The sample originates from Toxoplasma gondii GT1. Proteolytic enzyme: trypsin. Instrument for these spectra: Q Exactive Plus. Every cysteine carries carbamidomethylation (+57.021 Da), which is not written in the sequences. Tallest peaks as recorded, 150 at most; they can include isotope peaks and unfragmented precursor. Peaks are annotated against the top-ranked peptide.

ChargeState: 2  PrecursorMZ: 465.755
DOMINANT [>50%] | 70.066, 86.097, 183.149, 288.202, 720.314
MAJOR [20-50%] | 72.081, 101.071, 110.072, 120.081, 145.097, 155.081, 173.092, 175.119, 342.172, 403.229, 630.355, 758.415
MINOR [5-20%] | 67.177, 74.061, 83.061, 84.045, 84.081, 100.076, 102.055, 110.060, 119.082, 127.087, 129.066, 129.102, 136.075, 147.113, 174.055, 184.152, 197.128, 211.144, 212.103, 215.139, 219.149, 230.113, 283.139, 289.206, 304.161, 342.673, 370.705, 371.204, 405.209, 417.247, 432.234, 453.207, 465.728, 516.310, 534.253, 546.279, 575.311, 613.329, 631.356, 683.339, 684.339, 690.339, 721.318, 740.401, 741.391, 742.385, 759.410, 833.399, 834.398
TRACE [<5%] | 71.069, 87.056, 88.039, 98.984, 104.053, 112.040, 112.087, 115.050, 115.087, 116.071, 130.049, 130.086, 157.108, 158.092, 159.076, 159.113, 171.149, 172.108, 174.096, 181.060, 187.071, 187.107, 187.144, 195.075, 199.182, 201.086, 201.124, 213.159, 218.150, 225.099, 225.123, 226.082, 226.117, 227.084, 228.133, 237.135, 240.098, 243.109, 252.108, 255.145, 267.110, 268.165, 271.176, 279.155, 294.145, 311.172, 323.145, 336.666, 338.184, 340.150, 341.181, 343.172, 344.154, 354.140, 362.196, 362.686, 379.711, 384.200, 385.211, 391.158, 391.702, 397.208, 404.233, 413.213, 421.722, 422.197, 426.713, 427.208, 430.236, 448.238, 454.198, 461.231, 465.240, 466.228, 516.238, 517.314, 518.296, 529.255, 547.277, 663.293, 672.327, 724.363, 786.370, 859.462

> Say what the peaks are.
  175.119 y1 +R
  288.202 y2 +L
  403.229 y3 +D
  516.310 y4 +L
  630.355 y5 +N
  758.415 y6 +Q
  379.711 y6^2+
  859.462 y7 +T
  430.236 y7^2+
  173.092 b2 +AT
  157.108 y1-18
  158.092 y1-17
  271.176 y2-17
  613.329 y5-17
  740.401 y6-18
  741.391 y6-17
  370.705 y6-18^2+
  421.722 y7-17^2+
  155.081 b2-18
  283.139 b3-18
  145.097 a2
  344.154 int TQN
  74.061 immonium T
  84.045 immonium Q-17
  86.097 immonium L/I
  87.056 immonium N
  88.039 immonium D
  101.071 immonium Q
  112.087 immonium R-17
  174.096 b2 M+1
  289.206 y2 M+1
  371.204 y6-18^2+ M+1
  404.233 y3 M+1
  517.314 y4 M+1
  631.356 y5 M+1

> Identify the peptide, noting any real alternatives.
1. ATQNLDLR 0.99

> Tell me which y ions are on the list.
y1, y2, y3, y4, y5, y6 and y7.